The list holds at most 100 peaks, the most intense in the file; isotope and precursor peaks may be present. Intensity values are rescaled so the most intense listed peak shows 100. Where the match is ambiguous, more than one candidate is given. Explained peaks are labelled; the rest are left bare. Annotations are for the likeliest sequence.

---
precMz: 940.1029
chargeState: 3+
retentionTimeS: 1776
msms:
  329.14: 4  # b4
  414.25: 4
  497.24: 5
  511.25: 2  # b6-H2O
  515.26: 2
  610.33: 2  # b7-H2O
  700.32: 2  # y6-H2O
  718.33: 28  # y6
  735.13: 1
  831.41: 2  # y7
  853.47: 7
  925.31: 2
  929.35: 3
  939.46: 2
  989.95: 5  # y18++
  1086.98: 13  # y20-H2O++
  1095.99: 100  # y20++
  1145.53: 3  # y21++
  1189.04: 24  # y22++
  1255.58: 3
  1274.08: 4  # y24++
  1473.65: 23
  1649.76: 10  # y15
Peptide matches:
1) AAEGISVPDNSQGQSDKDTSIPETDEK: 90%
Monoisotopic mass: 2817.2788 Da
Mass error: +2.9 ppm
Intensity explained: 79%
Neutral mass: 2817.287 Da

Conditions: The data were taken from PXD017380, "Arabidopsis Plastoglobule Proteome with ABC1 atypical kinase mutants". The sample is from Arabidopsis thaliana. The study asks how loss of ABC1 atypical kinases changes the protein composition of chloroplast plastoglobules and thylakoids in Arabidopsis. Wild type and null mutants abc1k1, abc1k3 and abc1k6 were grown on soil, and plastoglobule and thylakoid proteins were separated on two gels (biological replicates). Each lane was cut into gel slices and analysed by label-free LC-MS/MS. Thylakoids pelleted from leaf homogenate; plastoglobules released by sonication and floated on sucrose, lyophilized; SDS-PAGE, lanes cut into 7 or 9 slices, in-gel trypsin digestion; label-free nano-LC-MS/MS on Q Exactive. Recorded for this sample: strain: Col-0; time: 2.5 weeks growth; medium: soil, 16 hour photoperiod. The peptides result from digestion with trypsin. MS instrument: Q Exactive.